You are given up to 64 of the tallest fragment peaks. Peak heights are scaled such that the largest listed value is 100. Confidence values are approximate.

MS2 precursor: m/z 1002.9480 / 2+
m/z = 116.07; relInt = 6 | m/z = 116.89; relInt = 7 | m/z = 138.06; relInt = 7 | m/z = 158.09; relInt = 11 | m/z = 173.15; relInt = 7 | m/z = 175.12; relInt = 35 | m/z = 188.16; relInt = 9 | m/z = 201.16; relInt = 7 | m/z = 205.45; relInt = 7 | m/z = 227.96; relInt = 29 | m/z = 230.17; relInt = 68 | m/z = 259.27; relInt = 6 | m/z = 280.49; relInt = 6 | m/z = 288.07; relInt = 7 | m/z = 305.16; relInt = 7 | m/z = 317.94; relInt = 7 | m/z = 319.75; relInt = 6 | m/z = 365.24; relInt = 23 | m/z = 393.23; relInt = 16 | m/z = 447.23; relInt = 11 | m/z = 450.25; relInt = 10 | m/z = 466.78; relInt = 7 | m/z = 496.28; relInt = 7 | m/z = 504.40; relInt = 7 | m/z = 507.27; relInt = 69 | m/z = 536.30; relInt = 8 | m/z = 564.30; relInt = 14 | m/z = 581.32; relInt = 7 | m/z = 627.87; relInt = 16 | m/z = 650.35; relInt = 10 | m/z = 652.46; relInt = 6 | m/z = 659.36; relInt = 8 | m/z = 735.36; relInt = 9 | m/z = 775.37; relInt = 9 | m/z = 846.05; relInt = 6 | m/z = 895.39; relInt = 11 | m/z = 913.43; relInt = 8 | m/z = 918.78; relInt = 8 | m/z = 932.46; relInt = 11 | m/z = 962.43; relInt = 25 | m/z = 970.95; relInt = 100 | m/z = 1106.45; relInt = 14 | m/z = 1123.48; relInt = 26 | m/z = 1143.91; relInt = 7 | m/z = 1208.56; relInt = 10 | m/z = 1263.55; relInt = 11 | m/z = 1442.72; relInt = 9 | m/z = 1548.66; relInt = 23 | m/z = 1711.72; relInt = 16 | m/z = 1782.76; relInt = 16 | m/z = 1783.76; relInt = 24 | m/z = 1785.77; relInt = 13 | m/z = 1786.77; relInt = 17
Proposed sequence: [TMT6plex]-YGNNGC[Carbamidomethyl]NGGLM[Oxidation]DNAFR
Confidence: 0.99
Next best: nothing close
Modified residues: a TMT 6/10/11-plex tag on the N-terminus, carbamidomethylation on C6 and oxidation on M11
Elemental formula: C79[13C]4H126N25[15N]O28S2
Calculated mass: 2003.8781 Da
Mass error: +1.7 ppm
Intensity explained: 56%
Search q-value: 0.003
Observed mass: 2003.881 Da
Labelled peaks: 158.09 (y1-NH3); 175.12 (y1); 230.17 (tag ion); 305.16 (y2-NH3); 365.24 (a1); 393.23 (b1); 450.25 (b2); 507.27 (y4); 536.30 (a3); 564.30 (b3); 735.36 (b5); 895.39 (b6); 932.46 (y9-CH4SO); 970.95 (precursor-CH4SO²⁺); 1106.45 (b9-NH3); 1123.48 (b9); 1263.55 (y12-CH4SO); 1548.66 (y15-CH4SO)

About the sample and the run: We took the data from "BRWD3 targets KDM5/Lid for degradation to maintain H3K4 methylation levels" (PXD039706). Derived from Drosophila melanogaster. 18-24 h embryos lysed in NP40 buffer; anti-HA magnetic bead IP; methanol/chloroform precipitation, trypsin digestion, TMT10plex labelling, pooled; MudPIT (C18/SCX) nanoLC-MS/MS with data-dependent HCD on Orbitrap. Experimental condition: material: embryos; time: 18-24 h after egg laying; extract: anti-HA immunoprecipitation; mixed conditions: BRWD3-HA IP and Oregon-R control IP, 3 replicates each. Proteins were cut into peptides with trypsin. How were the spectra acquired? On Orbitrap Fusion, using HCD.